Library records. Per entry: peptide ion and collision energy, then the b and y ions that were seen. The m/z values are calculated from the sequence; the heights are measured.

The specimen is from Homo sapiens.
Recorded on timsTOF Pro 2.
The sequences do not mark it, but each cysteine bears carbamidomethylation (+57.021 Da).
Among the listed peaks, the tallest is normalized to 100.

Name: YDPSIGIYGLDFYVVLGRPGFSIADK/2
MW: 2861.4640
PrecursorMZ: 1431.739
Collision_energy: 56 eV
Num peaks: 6
576.266 100 b5
909.435 29 b8
1047.558 71 y10
1194.568 60 b11
1259.711 31 y12
1341.636 64 b12

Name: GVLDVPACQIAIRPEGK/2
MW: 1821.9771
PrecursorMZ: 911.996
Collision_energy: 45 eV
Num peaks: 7
385.208 100 b4
430.230 52 y4
484.277 42 b5
770.452 58 y7
883.536 45 y8
1011.595 25 y9
1339.715 15 y12

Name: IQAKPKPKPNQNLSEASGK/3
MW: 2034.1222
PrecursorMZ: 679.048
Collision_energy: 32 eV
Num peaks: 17
362.203 19 y4
382.245 56 b7^2+
491.246 35 y5
572.783 53 y11^2+
578.278 11 y6
685.357 47 y13^2+
691.362 53 y7
729.433 13 b13^2+
797.931 42 y15^2+
805.405 64 y8
861.979 100 y16^2+
872.989 45 b16^2+
897.497 45 y17^2+
1047.506 11 y10
1144.559 37 y11
1344.775 24 b12
1369.707 11 y13